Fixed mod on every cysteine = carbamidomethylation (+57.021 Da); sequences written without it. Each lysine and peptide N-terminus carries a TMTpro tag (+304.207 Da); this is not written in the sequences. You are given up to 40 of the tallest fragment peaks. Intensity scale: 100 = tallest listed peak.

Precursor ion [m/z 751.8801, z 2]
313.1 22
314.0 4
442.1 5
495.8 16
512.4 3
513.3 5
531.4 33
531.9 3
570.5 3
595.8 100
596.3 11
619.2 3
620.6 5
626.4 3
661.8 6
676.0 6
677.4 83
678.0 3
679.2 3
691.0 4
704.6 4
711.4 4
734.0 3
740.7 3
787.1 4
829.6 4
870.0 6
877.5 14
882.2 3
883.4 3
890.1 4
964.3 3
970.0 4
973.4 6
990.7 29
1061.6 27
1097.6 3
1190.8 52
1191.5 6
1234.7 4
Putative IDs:
1. TVDWALAEYM (prob. 99%)
Mods: only the fixed ones; Mass error: +0.6 ppm; Matched intensity: 33%; Cleavages seen: 6 of 9; Neutral mass: 1501.746 Da; Peptide ends: one end was not made by the enzyme; Order not shown by the fragments: V2-D3, W4-A5, Y9-M10
Annotated peaks: [(313.1, "y2"), (442.1, "y3"), (513.3, "y4"), (620.6, "b3"), (626.4, "y5"), (877.5, "b5"), (990.7, "b6"), (1061.6, "b7"), (1097.6, "y9"), (1190.8, "b8")]

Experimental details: The sample was prepared from Mus musculus. Experimental condition: material: retina; mixed conditions: nine mouse strains at 4, 12 and 18 months, both sexes, plus pooled carrier channel. Enzymatic digestion was performed using trypsin. Instrument: Orbitrap Eclipse (fragmentation by CID). The fragment scans are low resolution (about ±0.5 m/z).